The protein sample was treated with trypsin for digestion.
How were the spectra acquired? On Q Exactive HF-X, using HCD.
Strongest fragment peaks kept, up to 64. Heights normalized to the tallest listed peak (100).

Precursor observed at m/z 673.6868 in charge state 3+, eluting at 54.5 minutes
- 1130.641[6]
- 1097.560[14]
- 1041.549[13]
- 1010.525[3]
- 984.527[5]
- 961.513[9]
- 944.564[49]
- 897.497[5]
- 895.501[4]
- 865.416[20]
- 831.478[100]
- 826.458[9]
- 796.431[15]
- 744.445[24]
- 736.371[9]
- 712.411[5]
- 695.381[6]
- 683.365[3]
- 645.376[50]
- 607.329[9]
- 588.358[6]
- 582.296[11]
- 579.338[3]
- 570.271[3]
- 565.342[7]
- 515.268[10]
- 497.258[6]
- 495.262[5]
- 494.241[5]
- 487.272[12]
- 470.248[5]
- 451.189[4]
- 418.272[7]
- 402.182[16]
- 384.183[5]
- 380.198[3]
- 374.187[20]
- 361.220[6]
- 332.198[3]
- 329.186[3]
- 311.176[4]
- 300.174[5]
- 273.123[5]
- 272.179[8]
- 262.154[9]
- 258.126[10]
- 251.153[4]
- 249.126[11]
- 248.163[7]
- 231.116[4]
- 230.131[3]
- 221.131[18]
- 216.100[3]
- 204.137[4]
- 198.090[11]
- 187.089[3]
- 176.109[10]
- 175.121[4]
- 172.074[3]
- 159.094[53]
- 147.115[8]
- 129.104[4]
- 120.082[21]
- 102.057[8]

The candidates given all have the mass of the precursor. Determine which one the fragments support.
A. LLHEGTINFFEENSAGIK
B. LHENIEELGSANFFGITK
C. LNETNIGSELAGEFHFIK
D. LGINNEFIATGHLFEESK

It is B, LHENIEELGSANFFGITK.

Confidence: secure
Peak identities:
- imm F, 120.082
- b7, 865.416
- y10, 1041.549
- y7, 826.458
- b5, 607.329
- b6, 736.371
- imm E, 102.057
- y1, 147.115
- y5, 565.342
- y2, 248.163
- y4, 418.272
- y6-NH3, 695.381
- y6, 712.411
- b4, 494.241
- y8, 897.497
- y9, 984.527
- b2, 251.153
- y1-H2O, 129.104
- b3, 380.198
Probably co-isolated: GSAWLSVGNIVSR/2 at m/z 673.37, with y1 175.121, b3 216.100, y2 262.154, b4 402.182, b5 515.268, y5 588.358, y6 645.376, y7 744.445, y8 831.478, y9 944.564, y10 1130.641